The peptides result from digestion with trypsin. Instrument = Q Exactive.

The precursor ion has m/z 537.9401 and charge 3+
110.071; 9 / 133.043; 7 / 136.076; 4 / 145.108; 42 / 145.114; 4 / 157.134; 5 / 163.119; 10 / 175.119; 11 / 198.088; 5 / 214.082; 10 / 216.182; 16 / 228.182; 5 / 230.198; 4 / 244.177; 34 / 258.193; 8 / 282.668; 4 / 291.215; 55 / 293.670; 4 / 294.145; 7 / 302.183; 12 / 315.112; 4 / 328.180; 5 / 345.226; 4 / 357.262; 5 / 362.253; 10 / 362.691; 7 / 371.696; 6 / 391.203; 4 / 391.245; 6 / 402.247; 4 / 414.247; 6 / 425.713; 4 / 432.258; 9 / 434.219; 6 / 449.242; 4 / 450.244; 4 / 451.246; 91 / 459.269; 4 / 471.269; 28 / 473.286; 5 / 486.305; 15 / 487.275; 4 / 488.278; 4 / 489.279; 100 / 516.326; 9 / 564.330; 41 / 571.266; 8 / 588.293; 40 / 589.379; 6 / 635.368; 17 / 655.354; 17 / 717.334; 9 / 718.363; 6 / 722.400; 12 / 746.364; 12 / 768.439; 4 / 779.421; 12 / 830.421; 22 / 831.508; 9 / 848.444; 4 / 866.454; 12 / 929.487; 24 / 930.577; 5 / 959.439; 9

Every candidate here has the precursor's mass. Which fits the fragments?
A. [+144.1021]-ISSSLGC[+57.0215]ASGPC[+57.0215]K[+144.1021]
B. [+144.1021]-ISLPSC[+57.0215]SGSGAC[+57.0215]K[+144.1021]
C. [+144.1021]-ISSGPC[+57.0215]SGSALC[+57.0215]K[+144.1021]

Option: C; peptide: [+144.1021]-ISSGPC[+57.0215]SGSALC[+57.0215]K[+144.1021].

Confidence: 99%
Peak identities:
291.215 → y1
451.246 → y2
564.330 → y3
282.668 → y3++
635.368 → y4
722.400 → y5
779.421 → y6
866.454 → y7
258.193 → b1
345.226 → b2
432.258 → b3
489.279 → b4
746.364 → b6
434.219 → y2-NH3
848.444 → y7-H2O
414.247 → b3-H2O
471.269 → b4-H2O
959.439 → b9-H2O
230.198 → a1
718.363 → a6
315.112 → int. GPC[+57.0215]
133.043 → imm. C(cam)
145.108 → whole tag